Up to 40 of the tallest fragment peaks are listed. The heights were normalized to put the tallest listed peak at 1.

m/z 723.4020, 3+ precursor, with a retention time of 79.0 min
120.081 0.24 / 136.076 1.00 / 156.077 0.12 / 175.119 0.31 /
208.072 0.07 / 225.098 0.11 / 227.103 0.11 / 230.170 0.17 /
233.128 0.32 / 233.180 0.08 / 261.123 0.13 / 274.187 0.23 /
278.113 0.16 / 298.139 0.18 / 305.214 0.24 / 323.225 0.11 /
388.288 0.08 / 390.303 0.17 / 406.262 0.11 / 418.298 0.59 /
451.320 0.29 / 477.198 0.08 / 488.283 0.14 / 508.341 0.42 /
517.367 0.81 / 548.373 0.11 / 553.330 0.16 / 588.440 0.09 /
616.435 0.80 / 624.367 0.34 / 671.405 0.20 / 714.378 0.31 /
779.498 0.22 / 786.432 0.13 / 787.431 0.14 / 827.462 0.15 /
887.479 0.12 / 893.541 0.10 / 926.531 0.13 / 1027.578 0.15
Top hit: [+304.2071]-IVVYNQPYTDYGK[+304.2071]
Posterior probability: 0.99
Modified residues: a TMTpro tag on the N-terminus and a TMTpro tag on K13
Monoisotopic mass: 2167.1811 Da
Error: +1.4 ppm
Intensity explained: 62%
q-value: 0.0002
Neutral mass: 2167.184 Da
What each peak is: imm. Y at 136.076; internal PY-CO at 233.128; internal PY at 261.123; internal YN at 278.113; whole tag at 305.214; a1 at 390.303; b1 at 418.298; y1 at 451.320; internal PYTD at 477.198; y2 at 508.341; b2 at 517.367; a3 at 588.440; b3 at 616.435; y3 at 671.405; b4 at 779.498; y4 at 786.432; y5 at 887.479; b5 at 893.541

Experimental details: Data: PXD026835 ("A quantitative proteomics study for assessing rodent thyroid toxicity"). The biological material was derived from Rattus norvegicus. Conditions of this sample: strain: Wistar (RjHan:WI), male; material: liver; fraction: 2. The enzyme used for digestion was trypsin. Instrument and fragmentation method: Q Exactive HF, HCD.